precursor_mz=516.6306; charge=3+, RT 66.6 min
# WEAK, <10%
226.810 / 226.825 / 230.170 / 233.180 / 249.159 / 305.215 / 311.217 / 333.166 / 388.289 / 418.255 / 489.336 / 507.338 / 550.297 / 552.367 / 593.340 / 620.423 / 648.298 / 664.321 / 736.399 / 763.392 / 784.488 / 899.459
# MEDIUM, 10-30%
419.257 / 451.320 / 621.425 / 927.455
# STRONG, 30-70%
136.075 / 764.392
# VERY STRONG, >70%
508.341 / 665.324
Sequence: [+304.2071]-NMDVYLGK[+304.2071] [secure, 99%]
Modifications: a TMTpro tag on the N-terminus and a TMTpro tag on K8 | Chemical formula: C57[13C]14H116N12[15N]4O19S | Calculated monoisotopic mass: 1546.8674 Da | Precursor error: +1.6 ppm | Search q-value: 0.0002 | Residues whose order the peaks leave open: none
Peak labels:
- y1 +K[+304.2071], 451.32
- y2 +G, 508.34
- y3 +L, 621.43
- y3^2+, 311.22
- y4 +Y, 784.49
- b1 +[+304.2071]-N, 419.26
- b2 +M, 550.30
- b3 +D, 665.32
- b4 +V, 764.39
- b5 +Y, 927.46
- b3-NH3, 648.30
- a4, 736.40
- a5, 899.46
- immonium Y, 136.08
- intact tag, 305.22

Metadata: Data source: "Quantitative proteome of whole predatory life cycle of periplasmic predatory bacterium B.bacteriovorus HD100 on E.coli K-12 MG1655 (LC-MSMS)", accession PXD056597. The sample comes from Bdellovibrio bacteriovorus HD100. Conditions of this sample: strain: HD100 and K-12 MG1655; material: cell pellet; genotype: wild type; medium: Ca/HEPES buffer. The peptides result from digestion with trypsin. Mass spectrometer: Orbitrap Fusion Lumos.